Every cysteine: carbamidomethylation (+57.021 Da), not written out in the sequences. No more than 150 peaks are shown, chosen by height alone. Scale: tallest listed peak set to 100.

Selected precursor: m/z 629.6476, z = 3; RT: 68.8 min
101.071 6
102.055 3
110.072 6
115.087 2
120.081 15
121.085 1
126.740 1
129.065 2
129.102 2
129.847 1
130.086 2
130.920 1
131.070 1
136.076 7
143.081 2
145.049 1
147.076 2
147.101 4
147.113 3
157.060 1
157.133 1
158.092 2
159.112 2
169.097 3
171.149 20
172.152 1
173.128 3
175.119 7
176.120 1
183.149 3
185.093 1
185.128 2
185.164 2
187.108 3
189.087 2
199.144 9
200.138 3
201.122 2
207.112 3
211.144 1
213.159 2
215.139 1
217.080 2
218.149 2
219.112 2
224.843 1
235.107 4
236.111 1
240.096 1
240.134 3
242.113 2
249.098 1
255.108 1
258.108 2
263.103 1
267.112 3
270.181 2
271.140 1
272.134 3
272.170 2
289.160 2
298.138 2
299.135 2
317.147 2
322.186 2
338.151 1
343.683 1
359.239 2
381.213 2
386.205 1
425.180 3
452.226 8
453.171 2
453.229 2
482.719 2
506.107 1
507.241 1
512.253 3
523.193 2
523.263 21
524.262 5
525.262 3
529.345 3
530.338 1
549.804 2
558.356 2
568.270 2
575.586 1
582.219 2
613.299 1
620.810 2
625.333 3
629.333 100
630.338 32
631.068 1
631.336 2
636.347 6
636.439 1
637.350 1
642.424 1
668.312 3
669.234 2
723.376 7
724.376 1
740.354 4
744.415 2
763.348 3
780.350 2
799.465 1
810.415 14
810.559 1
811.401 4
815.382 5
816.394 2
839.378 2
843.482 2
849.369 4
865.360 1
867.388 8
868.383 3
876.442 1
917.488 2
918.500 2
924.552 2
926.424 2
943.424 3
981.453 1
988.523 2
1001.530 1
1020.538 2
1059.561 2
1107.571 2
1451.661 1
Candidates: {"VVDEAHESPISSIAYNR": "99%"}
PTMs: none
Elemental formula: C81H127N23O29
Cleavages seen: 12 of 16
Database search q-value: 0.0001
Source protein: Uncharacterized protein (CHLRE_01g032150v5, A0A2K3E6T1)
Location: 8-24
Neutral mass: 1885.921 Da
Stretches of unproven order: E4-E7
Peak identities: [(175.119, "y1"), (289.160, "y2"), (452.226, "y3"), (523.263, "y4"), (636.347, "y5"), (723.376, "y6"), (810.415, "y7"), (1020.538, "y9"), (1107.571, "y10"), (525.262, "y14³⁺"), (199.144, "b2"), (780.350, "b7"), (867.388, "b8"), (482.719, "b9²⁺"), (158.092, "y1-NH3"), (272.134, "y2-NH3"), (849.369, "b8-H2O"), (171.149, "a2"), (157.133, "int. IA-CO"), (173.128, "int. IS-CO"), (183.149, "int. PI-CO"), (185.093, "int. SP"), (185.128, "int. IA"), (189.087, "int. ES-CO"), (201.122, "int. IS"), (207.112, "int. AY-CO"), (211.144, "int. PI"), (217.080, "int. ES"), (235.107, "int. AY"), (425.180, "int. AHES"), (453.171, "int. DEAH"), (102.055, "Imm-E"), (110.072, "Imm-H"), (136.076, "Imm-Y"), (172.152, "a2 13C"), (236.111, "int. AY 13C"), (453.229, "y3 13C"), (524.262, "y4 13C"), (637.350, "y5 13C"), (724.376, "y6 13C")]

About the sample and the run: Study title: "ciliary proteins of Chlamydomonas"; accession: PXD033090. The sample under study is from Chlamydomonas reinhardtii. Sample details: strain: 21gr (CC-1690, mt+); genotype: wild type; material: cilia. The digestion used trypsin. Instrument: Q Exactive HF, HCD.